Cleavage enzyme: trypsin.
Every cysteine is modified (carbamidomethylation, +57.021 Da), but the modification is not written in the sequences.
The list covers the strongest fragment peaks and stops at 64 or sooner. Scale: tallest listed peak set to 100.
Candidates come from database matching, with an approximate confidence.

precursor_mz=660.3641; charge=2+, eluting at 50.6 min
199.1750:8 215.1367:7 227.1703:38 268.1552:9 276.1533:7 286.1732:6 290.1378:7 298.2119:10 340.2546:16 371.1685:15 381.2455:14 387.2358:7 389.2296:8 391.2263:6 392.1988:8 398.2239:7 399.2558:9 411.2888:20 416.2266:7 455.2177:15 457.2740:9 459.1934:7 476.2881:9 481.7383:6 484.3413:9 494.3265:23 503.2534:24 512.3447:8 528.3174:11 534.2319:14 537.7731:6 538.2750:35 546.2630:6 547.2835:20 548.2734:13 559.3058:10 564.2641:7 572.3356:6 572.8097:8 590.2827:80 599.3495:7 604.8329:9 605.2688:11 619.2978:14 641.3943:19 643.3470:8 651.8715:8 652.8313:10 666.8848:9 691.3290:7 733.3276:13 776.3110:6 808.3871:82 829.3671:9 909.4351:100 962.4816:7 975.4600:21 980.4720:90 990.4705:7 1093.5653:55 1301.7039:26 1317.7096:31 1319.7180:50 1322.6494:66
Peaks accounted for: y2 290.14, y4 503.25, y5 590.28, y7 808.39, y8 909.44, y8++ 455.22, y9 980.47, y10 1093.57, y10++ 547.28, b2 227.17, b3 340.25, b4 411.29, b5 512.34, y9-H2O 962.48, y9-H2O++ 481.74, y10-H2O++ 538.28, b5-H2O 494.33, b6-H2O 641.39, a2 199.18, p 1319.72, IAT internal 286.17, IIA internal 298.21, IIAT internal 399.26
Best match: IIIATFASNVDR
Confidence: 99%
Mods: none; Calculated monoisotopic mass: 1318.7245 Da; Mass error: -8.2 ppm; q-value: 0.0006; Measured neutral mass: 1318.714 Da; Stretches of unproven order: F6-A7, N9-V10, D11-R12